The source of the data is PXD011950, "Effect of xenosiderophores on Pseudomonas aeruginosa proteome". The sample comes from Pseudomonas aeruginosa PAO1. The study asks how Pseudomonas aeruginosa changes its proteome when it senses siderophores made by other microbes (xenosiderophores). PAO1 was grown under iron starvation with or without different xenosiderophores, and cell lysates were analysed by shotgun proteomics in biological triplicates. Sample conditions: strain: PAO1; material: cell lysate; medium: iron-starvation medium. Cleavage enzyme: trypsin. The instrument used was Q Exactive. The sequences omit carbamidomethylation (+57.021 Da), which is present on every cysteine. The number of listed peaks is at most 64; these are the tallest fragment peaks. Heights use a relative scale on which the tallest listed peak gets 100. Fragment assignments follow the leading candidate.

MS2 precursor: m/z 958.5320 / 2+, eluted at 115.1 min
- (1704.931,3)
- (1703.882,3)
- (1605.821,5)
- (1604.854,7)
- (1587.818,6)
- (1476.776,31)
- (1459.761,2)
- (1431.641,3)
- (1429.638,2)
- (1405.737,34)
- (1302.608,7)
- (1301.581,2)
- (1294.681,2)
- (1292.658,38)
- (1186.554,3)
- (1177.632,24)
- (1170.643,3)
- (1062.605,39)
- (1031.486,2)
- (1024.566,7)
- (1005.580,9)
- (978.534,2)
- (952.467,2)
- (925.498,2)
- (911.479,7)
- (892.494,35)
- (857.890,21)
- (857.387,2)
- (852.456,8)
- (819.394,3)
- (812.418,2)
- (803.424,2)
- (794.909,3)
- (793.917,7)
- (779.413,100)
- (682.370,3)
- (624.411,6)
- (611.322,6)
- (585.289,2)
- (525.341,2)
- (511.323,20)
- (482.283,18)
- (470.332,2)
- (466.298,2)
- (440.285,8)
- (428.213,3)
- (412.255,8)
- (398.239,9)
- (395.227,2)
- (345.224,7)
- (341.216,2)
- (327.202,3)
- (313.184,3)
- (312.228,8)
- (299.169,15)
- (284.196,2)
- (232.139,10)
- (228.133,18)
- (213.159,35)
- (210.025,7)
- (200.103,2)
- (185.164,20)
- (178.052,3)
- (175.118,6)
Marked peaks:
175.12 → y1 +R
232.14 → y2 +G
345.22 → y3 +L
482.28 → y4 +H
611.32 → y5 +E
682.37 → y6 +A
779.41 → y7 +P
892.49 → y8 +L
1005.58 → y9 +L
1062.61 → y10 +G
1177.63 → y11 +D
1292.66 → y12 +D
1405.74 → y13 +L
1476.78 → y14 +A
1604.85 → y15 +Q
1703.88 → y16 +V
852.46 → y16^2
213.16 → b2 +IV
312.23 → b3 +V
440.29 → b4 +Q
511.32 → b5 +A
624.41 → b6 +L
911.48 → b9 +DDG
1024.57 → b10 +L
1459.76 → y14-NH3
1587.82 → y15-NH3
793.92 → y15-H2O^2
185.16 → a2
200.10 → QA internal
228.13 → VQ internal
284.20 → GLL internal
299.17 → VQA internal
313.18 → QAL internal
327.20 → VVQ internal
398.24 → VVQA internal
412.26 → VQAL internal
428.21 → QALD internal
What it could be: {"IVVQALDDGLLPAEHLGR": "99%"}
Modified residues: none | Elemental formula: C85H142N24O26 | Precursor error: -1.7 ppm | Explained intensity: 85% | Bonds covered: 16 of 17 | Protein match: Pyochelin synthetase PchE (pchE, G3XCV2) | Location: 1176-1193 | Species: Pseudomonas aeruginosa | Precursor neutral mass: 1915.049 Da | Residues whose order the peaks leave open: I1-V2